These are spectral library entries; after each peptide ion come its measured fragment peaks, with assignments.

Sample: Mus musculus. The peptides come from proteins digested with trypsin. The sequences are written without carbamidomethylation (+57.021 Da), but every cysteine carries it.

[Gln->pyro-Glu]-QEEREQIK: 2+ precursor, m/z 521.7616
101.071; I=73 "Imm-Q"
102.055; I=74 "Imm-E"
129.066; I=54
129.102; I=999 "y1-H2O+"
130.086; I=356 "y1-NH3+"
136.076; I=64
147.113; I=510 "y1+"
173.128; I=67
175.119; I=112
197.127; I=77
213.206; I=49
228.134; I=114
230.148; I=82
241.080; I=83 "b2+"
260.196; I=111 "y2+"
261.156; I=83
294.147; I=154
337.202; I=109 "y5++"
371.188; I=48
371.689; I=106
401.725; I=110 "y6++"
457.277; I=195
471.763; I=114
512.755; I=53 "precursor-H2O++"
513.248; I=55 "precursor-NH3++"
526.225; I=95 "b4+"
613.338; I=57
614.342; I=107
627.271; I=74 "a5+"
655.267; I=226 "b5+"
672.292; I=313
742.375; I=84
755.336; I=184
783.325; I=821 "b6+"
813.419; I=107
814.423; I=285
868.414; I=481 "a7+"
896.413; I=300 "b7+"
913.444; I=58
914.417; I=71
Confidence: 0.99

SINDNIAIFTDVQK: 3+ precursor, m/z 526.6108
110.071; I=95
120.081; I=784 "Imm-F"
129.102; I=177 "y1-H2O+"
130.086; I=104 "y1-NH3+"
136.076; I=999
147.113; I=164 "y1+"
148.076; I=199
157.133; I=73
173.128; I=485 "a2+"
187.107; I=245
193.096; I=62
201.123; I=136 "b2+"
215.138; I=81
221.092; I=108
228.133; I=84 "int(IN)"
230.077; I=168 "int(ND)"
257.159; I=99 "y2-H2O+"
258.143; I=125 "y2-NH3+"
275.172; I=119 "y2+"
293.112; I=65
294.181; I=163
344.120; I=137 "int(NDN)"
364.149; I=94 "int(FTD)"
374.241; I=130 "y3+"
393.248; I=81
440.179; I=72
457.196; I=81
489.265; I=134 "y4+"
544.234; I=120 "b5+"
590.314; I=234 "y5+"
640.295; I=63 "b6-NH3+"
657.318; I=121 "b6+"
685.353; I=170
737.383; I=387 "y6+"
832.423; I=199
837.462; I=61
838.462; I=85
850.464; I=200 "y7+"
889.444; I=327
921.501; I=113 "y8+"
Confidence: 0.99

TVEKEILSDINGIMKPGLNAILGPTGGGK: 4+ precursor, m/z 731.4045
120.081; I=69
129.102; I=414 "y1-H2O+"
172.072; I=62 "int(NG)"
173.128; I=376 "a2+"
201.123; I=243 "b2+"
240.134; I=90
258.642; I=60 "y6++"
260.142; I=177 "int(MK)"
261.156; I=65 "y3+"
285.156; I=175 "int(ING)"
318.177; I=146 "y4+"
382.209; I=74 "int(PGLN)"
453.246; I=103 "int(PGLNA)"
508.268; I=111 "b9++"
516.277; I=337 "y6+"
555.286; I=83 "y7-H2O+"
573.299; I=999 "y7+"
581.341; I=128
587.303; I=129 "b5+"
626.356; I=145 "y14++"
641.341; I=79 "b12-H2O++"
650.342; I=103 "b12++"
686.382; I=932 "y8+"
690.404; I=96 "y15++"
700.387; I=237 "b6+"
712.380; I=95
755.923; I=162 "y16++"
799.466; I=140 "y9+"
813.469; I=210 "b7+"
815.415; I=108
840.974; I=129 "y18++"
882.485; I=71 "b8-H2O+"
897.997; I=183 "y19++"
900.504; I=74 "b8+"
996.530; I=67
997.522; I=81 "b9-H2O+"
1015.530; I=427 "b9+"
1062.567; I=70 "b20++"
1128.610; I=81 "b10+"
1251.704; I=386 "y14+"
Confidence: 0.99